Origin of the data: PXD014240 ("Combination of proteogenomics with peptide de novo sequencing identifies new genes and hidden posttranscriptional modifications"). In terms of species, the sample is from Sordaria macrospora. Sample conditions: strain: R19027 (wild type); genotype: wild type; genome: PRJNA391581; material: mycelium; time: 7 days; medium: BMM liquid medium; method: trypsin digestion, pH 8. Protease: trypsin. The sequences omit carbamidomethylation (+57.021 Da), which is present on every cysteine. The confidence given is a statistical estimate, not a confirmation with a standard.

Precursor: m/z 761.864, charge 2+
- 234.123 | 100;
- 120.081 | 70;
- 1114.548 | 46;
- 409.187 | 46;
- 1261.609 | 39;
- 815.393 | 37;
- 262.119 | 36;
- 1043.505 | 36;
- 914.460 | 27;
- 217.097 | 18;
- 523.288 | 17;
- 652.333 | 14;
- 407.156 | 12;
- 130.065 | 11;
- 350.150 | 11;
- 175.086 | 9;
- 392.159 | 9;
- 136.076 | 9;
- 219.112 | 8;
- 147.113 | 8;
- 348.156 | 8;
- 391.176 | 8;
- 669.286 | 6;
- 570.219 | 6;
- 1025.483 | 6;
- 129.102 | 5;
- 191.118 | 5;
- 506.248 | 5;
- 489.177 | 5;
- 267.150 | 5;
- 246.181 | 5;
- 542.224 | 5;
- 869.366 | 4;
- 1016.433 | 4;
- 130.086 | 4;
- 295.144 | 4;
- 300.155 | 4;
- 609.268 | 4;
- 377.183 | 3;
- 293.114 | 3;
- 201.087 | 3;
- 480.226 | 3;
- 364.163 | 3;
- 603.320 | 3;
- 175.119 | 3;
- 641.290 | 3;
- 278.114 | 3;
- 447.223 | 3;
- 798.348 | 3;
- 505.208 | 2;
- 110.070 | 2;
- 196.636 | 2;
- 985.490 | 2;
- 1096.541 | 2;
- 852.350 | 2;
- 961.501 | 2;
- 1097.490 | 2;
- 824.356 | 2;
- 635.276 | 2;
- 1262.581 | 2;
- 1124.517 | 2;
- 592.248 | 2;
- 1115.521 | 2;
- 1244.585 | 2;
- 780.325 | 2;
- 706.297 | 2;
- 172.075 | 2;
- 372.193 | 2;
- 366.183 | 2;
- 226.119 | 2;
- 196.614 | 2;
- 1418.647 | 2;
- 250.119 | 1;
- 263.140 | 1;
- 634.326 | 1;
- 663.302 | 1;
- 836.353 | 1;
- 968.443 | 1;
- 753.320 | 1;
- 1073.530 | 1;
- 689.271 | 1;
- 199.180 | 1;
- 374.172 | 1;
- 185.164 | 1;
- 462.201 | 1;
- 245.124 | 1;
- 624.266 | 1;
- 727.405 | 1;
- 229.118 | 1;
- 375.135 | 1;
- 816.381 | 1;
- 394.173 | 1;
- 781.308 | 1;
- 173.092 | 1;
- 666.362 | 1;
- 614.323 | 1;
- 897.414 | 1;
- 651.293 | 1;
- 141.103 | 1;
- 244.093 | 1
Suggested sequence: NFFAEVYENYVK
ID confidence: 0.99
Molecular formula: C73H99N15O21 | Theoretical neutral mass: 1521.7140 Da | Matched intensity: 79% | Cleavages seen: 9 of 11 | Protein match: Trafficking protein particle complex subunit 2 (SMACR_05285, A0A8S8ZI88) | Protein positions: 168-179 | Protein's organism: Sordaria macrospora | Stretches of unproven order: N1-F2, N9-Y10
Ion assignments:
- a2, 234.123
- F immonium, 120.081
- y9, 1114.548
- b3, 409.187
- y10, 1261.609
- y6, 815.393
- b2, 262.119
- y8, 1043.505
- y7, 914.460
- y4, 523.288
- y5, 652.333
- int. YEN, 407.156
- b3-NH3, 392.159
- Y immonium, 136.076
- int. FA, 219.112
- y1, 147.113
- int. FAE, 348.156
- b3-H2O, 391.176
- int. YENY, 570.219
- y1-H2O, 129.102
- int. FA-CO, 191.118
- int. FF-CO, 267.150
- y2, 246.181
- y1-NH3, 130.086
- int. FF, 295.144
- int. AEV, 300.155
- b5, 609.268
- int. NYV, 377.183
- int. YE, 293.114
- int. AE, 201.087
- b4, 480.226
- int. NY, 278.114
- int. FAEV, 447.223
- y9-H2O, 1096.541
- y10-NH3, 1244.585
- int. FFA, 366.183
- int. NY-CO, 250.119
- int. VY, 263.140
- y5-H2O, 634.326
- int. EV, 229.118
- int. AE-CO, 173.092
- int. EN, 244.093